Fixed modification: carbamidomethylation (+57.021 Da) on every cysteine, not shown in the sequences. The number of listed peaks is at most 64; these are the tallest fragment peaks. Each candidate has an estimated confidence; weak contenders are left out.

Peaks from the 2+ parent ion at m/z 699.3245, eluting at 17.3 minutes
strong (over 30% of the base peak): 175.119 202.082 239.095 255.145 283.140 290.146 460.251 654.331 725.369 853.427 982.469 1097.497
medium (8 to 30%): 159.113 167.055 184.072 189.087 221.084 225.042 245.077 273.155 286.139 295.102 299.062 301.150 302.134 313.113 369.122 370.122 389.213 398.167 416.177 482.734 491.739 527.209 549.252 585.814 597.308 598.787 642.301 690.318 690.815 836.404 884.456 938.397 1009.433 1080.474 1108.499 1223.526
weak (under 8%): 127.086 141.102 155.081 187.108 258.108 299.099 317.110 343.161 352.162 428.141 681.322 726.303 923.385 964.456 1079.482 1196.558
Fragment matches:
- y1 +R, 175.119
- y2 +D, 290.146
- y3 +V, 389.213
- y4 +A, 460.251
- y5 +H, 597.308
- y6 +G, 654.331
- y7 +A, 725.369
- y8 +Q, 853.427
- y9 +E, 982.469
- y9^2, 491.739
- y10 +D, 1097.497
- y10^2, 549.252
- y11 +V, 1196.558
- y11^2, 598.787
- y12^2 +S, 642.301
- b3 +GGS, 202.082
- b4 +V, 301.150
- b5 +D, 416.177
- b10, 938.397
- b11 +A, 1009.433
- b12 +V, 1108.499
- b13 +D, 1223.526
- y8-NH3, 836.404
- y9-H2O, 964.456
- y9-H2O^2, 482.734
- y10-H2O, 1079.482
- y10-NH3, 1080.474
- b3-H2O, 184.072
- b4-H2O, 283.140
- b5-H2O, 398.167
- b6-H2O, 527.209
- b8-H2O, 726.303
- a4, 273.155
- p-H2O^2, 690.318
- p-NH3^2, 690.815
- SV-CO internal, 159.113
- SV internal, 187.108
- DE internal, 245.077
- EQ internal, 258.108
- AVD internal, 286.139
- SVD internal, 302.134
Assignment: GGSVDEQAGHAVDR 99%
PTMs: none
From protein: Transaldolase (A0A0F7SQE1)
Protein positions: 64-77
Observed mass: 1396.634 Da
Residues whose order the peaks leave open: none

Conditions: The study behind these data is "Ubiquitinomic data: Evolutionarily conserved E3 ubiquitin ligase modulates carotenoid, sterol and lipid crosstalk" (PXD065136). The sample comes from Phaffia rhodozyma. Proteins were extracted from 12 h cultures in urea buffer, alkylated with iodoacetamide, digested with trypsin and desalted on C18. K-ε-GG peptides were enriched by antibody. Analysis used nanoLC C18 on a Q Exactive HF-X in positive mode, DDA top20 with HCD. Conditions of this sample: strain: CBS 6938; genotype: wild type; material: cells; time: 12 h culture; extract: K-ε-GG ubiquitin remnant peptide enrichment. The protease here was trypsin. The peptide ions were fragmented by HCD; the mass spectrometer was Q Exactive HF-X.